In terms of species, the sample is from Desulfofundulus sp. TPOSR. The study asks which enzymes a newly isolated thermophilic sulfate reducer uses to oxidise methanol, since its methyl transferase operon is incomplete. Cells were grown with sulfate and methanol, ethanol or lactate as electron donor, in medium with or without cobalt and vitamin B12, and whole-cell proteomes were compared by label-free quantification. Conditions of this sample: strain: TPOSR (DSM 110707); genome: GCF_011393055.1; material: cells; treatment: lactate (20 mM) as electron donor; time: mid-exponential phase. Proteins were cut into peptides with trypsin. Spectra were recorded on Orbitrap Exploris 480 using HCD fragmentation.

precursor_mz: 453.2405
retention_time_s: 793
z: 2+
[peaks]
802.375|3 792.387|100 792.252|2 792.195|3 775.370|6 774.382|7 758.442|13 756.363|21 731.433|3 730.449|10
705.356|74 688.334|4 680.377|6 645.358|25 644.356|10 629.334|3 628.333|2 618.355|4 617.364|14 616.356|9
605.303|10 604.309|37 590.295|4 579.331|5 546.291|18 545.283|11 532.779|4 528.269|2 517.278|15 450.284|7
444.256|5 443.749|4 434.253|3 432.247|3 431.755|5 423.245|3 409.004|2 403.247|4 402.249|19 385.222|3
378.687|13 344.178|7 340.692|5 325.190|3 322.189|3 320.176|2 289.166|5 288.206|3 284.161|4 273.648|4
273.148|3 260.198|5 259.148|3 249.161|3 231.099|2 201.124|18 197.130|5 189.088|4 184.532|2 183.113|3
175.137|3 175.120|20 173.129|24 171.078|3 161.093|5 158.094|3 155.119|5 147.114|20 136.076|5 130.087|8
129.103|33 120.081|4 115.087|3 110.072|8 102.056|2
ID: ISTSDLNR (0.99)
Elemental formula: C36H64N12O15
Monoisotopic mass: 904.4614 Da
Matched intensity: 50%
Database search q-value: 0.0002
Observed mass: 904.466 Da
Explained peaks: 158.09 y1-17; 161.09 int ST-28; 171.08 int ST-18; 173.13 a2; 175.12 y1; 183.11 b2-18; 189.09 int ST; 201.12 b2; 284.16 b3-18; 289.17 y2; 344.18 y6-18^2+; 385.22 y3-17; 402.25 y3; 517.28 y4; 604.31 y5; 688.33 y6-17; 705.36 y6; 774.38 y7-18; 775.37 y7-17; 792.39 y7